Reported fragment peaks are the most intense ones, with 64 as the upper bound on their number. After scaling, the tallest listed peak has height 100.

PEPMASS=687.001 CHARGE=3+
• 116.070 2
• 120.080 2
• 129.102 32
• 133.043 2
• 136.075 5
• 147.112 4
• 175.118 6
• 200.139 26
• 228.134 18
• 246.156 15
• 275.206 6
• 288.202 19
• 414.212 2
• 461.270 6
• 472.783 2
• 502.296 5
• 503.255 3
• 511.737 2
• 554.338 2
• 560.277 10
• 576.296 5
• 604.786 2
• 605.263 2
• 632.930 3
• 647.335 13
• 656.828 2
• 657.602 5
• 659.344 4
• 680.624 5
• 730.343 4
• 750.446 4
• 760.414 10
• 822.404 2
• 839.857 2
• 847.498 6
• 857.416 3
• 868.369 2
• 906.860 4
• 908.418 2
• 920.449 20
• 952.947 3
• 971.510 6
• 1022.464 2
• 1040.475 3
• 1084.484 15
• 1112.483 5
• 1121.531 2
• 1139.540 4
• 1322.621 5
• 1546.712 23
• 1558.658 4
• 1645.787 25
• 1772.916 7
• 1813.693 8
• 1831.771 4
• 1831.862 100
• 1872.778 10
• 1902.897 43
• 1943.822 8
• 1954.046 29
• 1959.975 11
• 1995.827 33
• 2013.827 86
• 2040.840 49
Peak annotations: y1 +K (147.11); y2 +K (275.21); y4 +AD (461.27); y5 +D (576.30); y6 +A (647.34); y7 +L (760.41); y8 +C(cam) (920.45); y12 (1322.62); y13++ +H (730.34); y14 +S (1546.71); y15 +V (1645.79); y16 +W (1831.86); y17 +A (1902.90); b2 +(cam)-VA (228.13); b3 +W (414.21); b9 (1040.48); b10 +V (1139.54); b9-H2O (1022.46); b9-H2O++ (511.74); b10-H2O (1121.53); a1 (129.10); a2 (200.14); immonium C(cam) (133.04)
Peptide call: (cam)-VAWVSHDSTVC(cam)LADADKK (more likely than not)
Measured neutral mass: 2057.981 Da

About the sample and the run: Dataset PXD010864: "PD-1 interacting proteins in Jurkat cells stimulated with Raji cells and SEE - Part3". The sample derives from Homo sapiens. Sample details: strain: Jurkat T cells with Raji B cells; material: cell lysate; extract: Strep-Tactin affinity purification of PD-1 complexes. Proteolytic enzyme: trypsin. MS instrument: Orbitrap Fusion Lumos. Multiply charged fragments may be listed at their singly charged m/z, since the data were charge-deconvoluted.